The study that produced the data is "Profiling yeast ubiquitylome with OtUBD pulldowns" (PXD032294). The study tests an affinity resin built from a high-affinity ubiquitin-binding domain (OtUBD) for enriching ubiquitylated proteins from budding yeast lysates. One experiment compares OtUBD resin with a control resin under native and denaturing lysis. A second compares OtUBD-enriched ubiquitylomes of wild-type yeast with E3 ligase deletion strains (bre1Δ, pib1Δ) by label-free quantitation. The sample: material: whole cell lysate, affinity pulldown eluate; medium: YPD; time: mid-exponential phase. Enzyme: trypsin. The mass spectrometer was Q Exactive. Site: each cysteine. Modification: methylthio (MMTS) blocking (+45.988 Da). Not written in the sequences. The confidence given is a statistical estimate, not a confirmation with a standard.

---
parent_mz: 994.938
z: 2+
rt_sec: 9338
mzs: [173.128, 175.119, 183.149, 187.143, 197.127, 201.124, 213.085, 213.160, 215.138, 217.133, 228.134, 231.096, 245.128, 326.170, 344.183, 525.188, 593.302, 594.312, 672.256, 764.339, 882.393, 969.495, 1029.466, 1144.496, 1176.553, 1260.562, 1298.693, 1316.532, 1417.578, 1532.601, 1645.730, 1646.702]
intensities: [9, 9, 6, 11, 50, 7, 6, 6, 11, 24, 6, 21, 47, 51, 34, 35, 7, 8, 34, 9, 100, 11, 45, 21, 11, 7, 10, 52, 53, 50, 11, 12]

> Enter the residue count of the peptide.
17 residues long.

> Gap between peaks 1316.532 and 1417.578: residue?
Gap of 101.046 observed, consistent with residue mass 101.048 for threonine (T).

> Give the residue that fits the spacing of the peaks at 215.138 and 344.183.
A difference of 129.045 is observed; it matches glutamate (E), residue mass 129.043.

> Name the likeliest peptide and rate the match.
ITELDTGDDFPIFSNCR 0.99

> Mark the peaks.
- y1, 175.119
- a2, 187.143
- b2-18, 197.127
- int(TE-18), 213.085
- b2, 215.138
- int(FP-28), 217.133
- int(TE), 231.096
- int(FP), 245.128
- b3-18, 326.170
- b3, 344.183
- y4, 525.188
- y5, 672.256
- y7, 882.393
- y8, 1029.466
- y9, 1144.496
- y11, 1316.532
- y12, 1417.578
- y13, 1532.601

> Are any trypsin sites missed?
No, none.